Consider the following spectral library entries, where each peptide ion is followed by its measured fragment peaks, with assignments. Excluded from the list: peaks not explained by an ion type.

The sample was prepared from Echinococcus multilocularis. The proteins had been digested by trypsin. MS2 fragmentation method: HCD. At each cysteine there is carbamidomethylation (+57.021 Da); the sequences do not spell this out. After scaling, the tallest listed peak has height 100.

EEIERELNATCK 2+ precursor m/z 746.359
129.1025 77 y1-H2O
130.0865 32 y1-NH3
133.0432 34 Imm-C(cam)
147.1129 55 y1
215.1394 14 internal-EI-CO
228.1331 8 internal-LN
231.0975 16 a2
241.0810 12 b2-H2O
243.1351 17 internal-EI
259.0919 28 b2
262.0853 13 internal-TC
289.1327 23 y2-H2O
290.1162 15 y2-NH3
307.1434 100 y2
408.1904 35 y3
479.2279 14 y4
593.2676 11 y5
617.3138 15 y10^2
737.3541 50 p-H2O^2
786.3644 9 b6
881.4333 8 b7-H2O
899.4525 19 b7
995.4639 11 b8-H2O
1013.4854 31 b8
1056.5300 25 a9
1084.5281 32 b9
1120.5322 8 y9
1157.5743 25 a10
1167.5673 29 b10-H2O
1185.5759 36 b10
1345.5812 10 b11
Match probability: 99%

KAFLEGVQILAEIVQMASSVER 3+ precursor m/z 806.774
175.1189 53 y1
185.1284 13 internal-LA
185.1652 10 internal-IV-CO
199.1803 6 internal-IL-CO
200.1391 5 b2
201.0870 24 internal-AE
213.1595 6 internal-IV
215.1395 9 internal-LE-CO
227.1747 6 internal-IL
228.1343 21 internal-VQ
242.1497 8 internal-QI
243.1340 9 internal-LE
285.1555 8 internal-GVQ
287.1344 9 y2-NH3
304.1612 16 y2
314.1701 17 internal-LAE
341.2173 5 internal-VQI
403.2307 14 y3
437.2430 13 b8^2
445.2118 12 y8-H2O^2
460.2936 9 b4
490.2616 35 y4
493.7874 21 b9^2
550.3314 18 b10^2
577.2930 61 y5
585.8475 17 b11^2
589.3354 14 b5
646.3575 10 b6
648.3304 100 y6
650.3678 15 b12^2
745.4228 22 b7
761.3536 5 y7-H2O
779.3700 96 y7
856.4556 5 b8-NH3
873.4832 57 b8
889.4153 12 y8-H2O
890.4036 27 y8-NH3
907.4291 100 y8
968.5470 5 b9-H2O
986.5654 74 b9
989.4799 6 y9-NH3
1006.4977 88 y9
1099.6478 23 b10
1119.5801 23 y10
1170.6912 18 b11
1248.6288 18 y11
1299.7280 47 b12
1319.6602 18 y12
1412.8076 7 b13
1413.8168 7 b13 13C
Match probability: 99%

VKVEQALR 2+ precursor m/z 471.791
72.0816 41 Imm-V
84.0814 47 Imm-K-NH3
86.0972 19 Imm-L/I
101.0715 4 Imm-Q
101.1075 4 Imm-K
158.0935 5 y1-NH3
175.1192 22 y1
210.1603 3 b2-H2O
211.1449 9 b2-NH3
228.1708 26 b2
271.1771 3 y2-NH3
288.2030 4 y2
309.2280 4 b3-H2O
327.2384 9 b3
357.1744 3 internal-VEQ
359.2402 5 y3
413.7429 5 y7-NH3^2
422.2553 14 y7^2
487.2993 22 y4
598.3267 5 y5-H2O
616.3416 56 y5
715.4103 100 y6
Match probability: 99%

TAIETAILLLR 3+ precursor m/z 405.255
84.0450 1 Imm-E-H2O
86.0970 100 Imm-L/I
102.0556 2 Imm-E
145.0970 12 a2
155.0819 2 b2-H2O
157.1337 4 internal-AI-CO
158.0920 4 y1-NH3
173.0920 11 b2
175.1189 26 y1
185.1281 3 internal-AI
199.1804 13 internal-IL-CO
215.1392 3 internal-IE-CO
227.1751 9 internal-IL
243.1330 5 internal-IE
268.1662 2 b3-H2O
271.1764 9 y2-NH3
284.1232 4 internal-ETA-H2O
286.1756 4 b3
288.2027 19 y2
302.1361 2 internal-ETA
314.1716 2 internal-AIE
326.1703 4 internal-IET-H2O
344.1836 2 internal-IET
384.2601 3 y3-NH3
397.2069 3 b4-H2O
401.2865 37 y3
415.2192 4 b4
497.3484 2 y4-NH3
498.2573 4 b5-H2O
514.3708 48 y4
516.2693 2 b5
569.2922 6 b6-H2O
587.3016 4 b6
627.4562 10 y5
698.4944 1 y6
799.5326 2 y7
Match probability: 99%